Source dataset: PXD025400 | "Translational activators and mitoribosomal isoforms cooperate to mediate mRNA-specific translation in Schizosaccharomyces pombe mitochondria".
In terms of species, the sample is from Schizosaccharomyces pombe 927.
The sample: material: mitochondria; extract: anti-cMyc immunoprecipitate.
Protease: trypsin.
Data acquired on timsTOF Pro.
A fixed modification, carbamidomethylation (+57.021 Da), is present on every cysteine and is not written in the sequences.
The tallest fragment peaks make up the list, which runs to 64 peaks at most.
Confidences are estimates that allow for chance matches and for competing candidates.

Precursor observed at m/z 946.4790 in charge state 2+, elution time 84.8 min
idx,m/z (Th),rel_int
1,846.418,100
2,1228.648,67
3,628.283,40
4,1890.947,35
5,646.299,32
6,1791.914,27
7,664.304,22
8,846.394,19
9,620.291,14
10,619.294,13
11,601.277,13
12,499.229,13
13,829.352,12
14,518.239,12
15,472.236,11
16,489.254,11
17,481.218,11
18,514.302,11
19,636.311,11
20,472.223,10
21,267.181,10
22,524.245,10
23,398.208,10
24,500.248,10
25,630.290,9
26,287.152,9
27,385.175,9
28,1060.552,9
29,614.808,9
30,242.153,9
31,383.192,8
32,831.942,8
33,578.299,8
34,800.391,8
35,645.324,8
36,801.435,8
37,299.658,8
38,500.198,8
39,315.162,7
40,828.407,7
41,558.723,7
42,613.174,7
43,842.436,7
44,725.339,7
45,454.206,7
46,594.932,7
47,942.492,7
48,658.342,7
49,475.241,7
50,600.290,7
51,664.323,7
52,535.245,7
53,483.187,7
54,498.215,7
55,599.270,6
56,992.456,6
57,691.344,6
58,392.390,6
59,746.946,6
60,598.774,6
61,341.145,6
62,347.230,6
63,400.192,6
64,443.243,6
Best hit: AGTWTFPATLPAESDISK
Confidence: possible, 60%
Alternatives: other - possible, 40%
Annotated peaks:
347.230 y3+
385.175 int. PAES
499.229 b5-H2O+
500.198 int. PAESD
636.311 a6+
646.299 b6-H2O+
664.304 b6+
828.407 y8-H2O+
846.418 y8+
942.492 y9-NH3+
1060.552 y10+
1228.648 y12+